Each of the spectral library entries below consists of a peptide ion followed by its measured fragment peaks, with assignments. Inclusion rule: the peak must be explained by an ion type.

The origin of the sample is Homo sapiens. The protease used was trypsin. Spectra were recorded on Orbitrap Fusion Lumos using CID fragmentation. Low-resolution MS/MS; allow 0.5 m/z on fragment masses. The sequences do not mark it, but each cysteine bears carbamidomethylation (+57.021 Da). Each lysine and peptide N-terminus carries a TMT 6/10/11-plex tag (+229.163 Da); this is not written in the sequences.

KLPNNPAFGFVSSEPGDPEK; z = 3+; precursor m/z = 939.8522
[376.3]=57 [y1] [436.3]=40 [y6²⁺] [513.3]=43 [b5²⁺] [587.4]=39 [b1] [597.3]=96 [b7²⁺] [602.3]=586 [y3]
[603.2]=81 [y3+i] [671.0]=128 [b8²⁺] [699.4]=157 [b9²⁺ or y4-H2O] [717.5]=35 [y4] [773.0]=303 [b10²⁺] [774.4]=34 [y5]
[822.5]=499 [b11²⁺] [857.1]=46 [b12-H2O²⁺] [866.1]=238 [b12²⁺] [871.5]=749 [y6] [872.5]=128 [y6+i] [897.1]=65 [y15²⁺]
[900.6]=115 [b13-H2O²⁺] [909.5]=121 [b13²⁺] [965.1]=307 [b14-H2O²⁺] [974.1]=999 [b14²⁺] [982.5]=35 [y7-H2O] [1000.5]=72 [y7]
[1022.7]=41 [b15²⁺] [1025.6]=79 [b5] [1087.5]=119 [y8] [1088.4]=33 [y8+i] [1108.7]=664 [b17²⁺] [1174.6]=265 [y9]
[1193.7]=40 [b7] [1273.6]=82 [y10] [1340.8]=48 [b8] [1397.9]=48 [b9] [1477.7]=47 [y12] [1947.0]=37 [b14]
Conf.: 99%

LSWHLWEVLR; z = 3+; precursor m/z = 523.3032
[377.5]=999 [b4²⁺] [387.3]=53 [y3] [430.2]=22 [b2] [433.9]=501 [b5²⁺] [477.0]=55 [y7²⁺] [516.3]=178 [y4]
[591.6]=129 [b7²⁺] [616.4]=50 [b3] [641.3]=96 [b8²⁺] [702.3]=506 [y5] [753.4]=113 [b4] [815.4]=175 [y6]
[866.5]=22 [b5]
Conf.: 99%

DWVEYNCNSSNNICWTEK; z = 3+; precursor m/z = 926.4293
[376.2]=233 [y1] [476.6]=94 [y5²⁺] [505.2]=219 [y2] [606.3]=514 [y3] [607.3]=127 [y3+i] [630.3]=297 [b3]
[631.3]=78 [b3+i] [699.2]=78 [b9²⁺] [734.4]=107 [y10²⁺] [759.5]=290 [b4] [760.3]=84 [b4+i] [774.5]=96 [y4-H2O]
[792.4]=268 [y4] [793.5]=164 [y4+i] [857.1]=282 [b12²⁺] [871.7]=117 [y12²⁺] [913.9]=796 [b13²⁺] [952.5]=999 [y5]
[953.5]=442 [y5+i] [993.6]=225 [b14²⁺] [1036.5]=98 [b6] [1065.4]=132 [y6 or y15-H2O²⁺] [1074.7]=137 [y15²⁺] [1310.5]=88 [b8]
[1311.5]=82 [b8+i] [1397.6]=73 [b9]
Conf.: 99%

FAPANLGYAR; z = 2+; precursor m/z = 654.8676
[229.1]=28 [y2-NH3] [349.2]=154 [a1] [377.3]=415 [b1] [392.2]=34 [y3-NH3] [420.3]=145 [a2] [448.2]=527 [b2]
[562.3]=25 [y5-NH3] [579.2]=46 [y5] [616.4]=86 [b4] [646.0]=390 [precursor-H2O²⁺] [676.4]=34 [y6-NH3] [730.4]=234 [b5]
[764.4]=22 [y7] [843.5]=134 [b6] [861.5]=999 [y8] [862.6]=47 [y8+i] [883.6]=22 [b7-NH3] [900.5]=256 [b7]
[932.4]=598 [y9] [933.4]=50 [y9+i] [1035.6]=27 [a8] [1063.6]=192 [b8] [1134.6]=173 [b9] [1135.4]=26 [b9+i]
Conf.: 99%

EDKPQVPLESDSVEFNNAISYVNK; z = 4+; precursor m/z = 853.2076
[376.3]=246 [y1] [473.3]=150 [y2-NH3] [490.3]=999 [y2] [491.3]=334 [y2+i] [578.6]=727 [b6²⁺] [589.4]=781 [y3]
[590.4]=309 [y3+i] [752.4]=447 [y4] [753.4]=253 [y4+i] [839.4]=962 [y5] [840.4]=648 [y5+i] [942.1]=577 [b13²⁺]
[952.5]=320 [y6] [1286.4]=184 [b19²⁺]
Conf.: 99%